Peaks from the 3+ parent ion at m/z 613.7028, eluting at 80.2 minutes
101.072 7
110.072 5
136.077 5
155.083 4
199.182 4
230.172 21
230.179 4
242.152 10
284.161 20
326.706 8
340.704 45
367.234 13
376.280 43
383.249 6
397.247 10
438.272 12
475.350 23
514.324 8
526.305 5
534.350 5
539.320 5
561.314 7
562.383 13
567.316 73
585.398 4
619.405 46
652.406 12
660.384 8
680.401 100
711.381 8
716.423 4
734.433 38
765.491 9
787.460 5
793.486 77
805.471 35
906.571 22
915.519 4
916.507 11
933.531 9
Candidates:
#1 (tmt)-HAELLLQADGSVK(tmt) | very strong, 99%
PTMs: a TMT 6/10/11-plex tag on the N-terminus and a TMT 6/10/11-plex tag on K13
Molecular formula: C76[13C]8H141N19[15N]2O24
Theoretical neutral mass: 1838.0667 Da
Organism: Desulfitobacterium hafniense
Neutral mass: 1838.087 Da
Peak assignments: 101.072 [imm Q] | 110.072 [imm H] | 230.172 [whole tag] | 242.152 [internal LQ] | 284.161 [b3++] | 340.704 [b4++] | 367.234 [b1] | 376.280 [y1] | 397.247 [b5++] | 438.272 [b2] | 475.350 [y2] | 539.320 [a3] | 562.383 [y3] | 567.316 [b3] | 619.405 [y4] | 652.406 [a4] | 680.401 [b4] | 716.423 [y5-H2O] | 734.433 [y5] | 765.491 [a5] | 787.460 [y6-H2O] | 793.486 [b5] | 805.471 [y6] | 906.571 [b6] | 915.519 [y7-H2O] | 916.507 [y7-NH3] | 933.531 [y7]

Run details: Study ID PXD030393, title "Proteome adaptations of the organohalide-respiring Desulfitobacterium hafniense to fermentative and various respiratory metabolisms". Species: Desulfitobacterium hafniense DCB-2. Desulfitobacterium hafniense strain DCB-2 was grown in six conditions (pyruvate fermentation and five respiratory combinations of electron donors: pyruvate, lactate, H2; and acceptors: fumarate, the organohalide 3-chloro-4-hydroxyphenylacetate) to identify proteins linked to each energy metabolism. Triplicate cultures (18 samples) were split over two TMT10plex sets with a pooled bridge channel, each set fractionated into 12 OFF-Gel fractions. Experimental condition: strain: DCB-2; material: cells; extract: OFF-Gel peptide fraction; fraction: 04. enzyme=trypsin. Mass spectrometer Orbitrap Fusion Lumos, fragmentation HCD.